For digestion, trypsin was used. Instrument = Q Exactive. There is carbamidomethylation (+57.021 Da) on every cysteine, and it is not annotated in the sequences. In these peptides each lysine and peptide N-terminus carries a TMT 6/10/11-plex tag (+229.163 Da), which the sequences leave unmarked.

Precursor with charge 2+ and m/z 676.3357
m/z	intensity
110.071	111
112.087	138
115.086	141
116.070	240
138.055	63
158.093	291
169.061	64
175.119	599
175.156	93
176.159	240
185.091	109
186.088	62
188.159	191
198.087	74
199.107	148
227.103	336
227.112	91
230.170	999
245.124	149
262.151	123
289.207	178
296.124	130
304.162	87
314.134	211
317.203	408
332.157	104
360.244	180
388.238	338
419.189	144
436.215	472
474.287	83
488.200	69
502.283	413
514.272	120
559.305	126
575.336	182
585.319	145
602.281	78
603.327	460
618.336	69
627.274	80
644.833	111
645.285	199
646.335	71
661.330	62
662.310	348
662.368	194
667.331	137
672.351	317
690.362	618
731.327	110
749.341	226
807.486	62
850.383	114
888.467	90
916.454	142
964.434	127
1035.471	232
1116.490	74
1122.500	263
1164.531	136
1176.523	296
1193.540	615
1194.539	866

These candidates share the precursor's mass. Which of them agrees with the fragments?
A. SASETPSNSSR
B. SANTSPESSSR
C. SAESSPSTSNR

Select B (SANTSPESSSR).

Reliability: almost certain
Labelled peaks:
cleaved tag	230.170
b5	690.362
y1	175.119
y4	436.215
b4	603.327
b3	502.283
b1	317.203
y6	662.310
b2	388.238
int PE	227.103
b5-H2O	672.351
y1-NH3	158.093
y10	1035.471
y7	749.341
int SPE	314.134
y6-NH3	645.285
a5	662.368
a4	575.336
a2	360.244
a1	289.207
y2-NH3	245.124
int PE-CO	199.107
b4-H2O	585.319
y4-NH3	419.189
b7	916.454
imm R-NH3	112.087
precursor-H2O++	667.331
int SPE-H2O	296.124
y9	964.434
y2	262.151
y8	850.383
y7-H2O	731.327
int SP	185.091
y3-NH3	332.157
a7	888.467
a3	474.287
int PESSS	488.200
int AN	186.088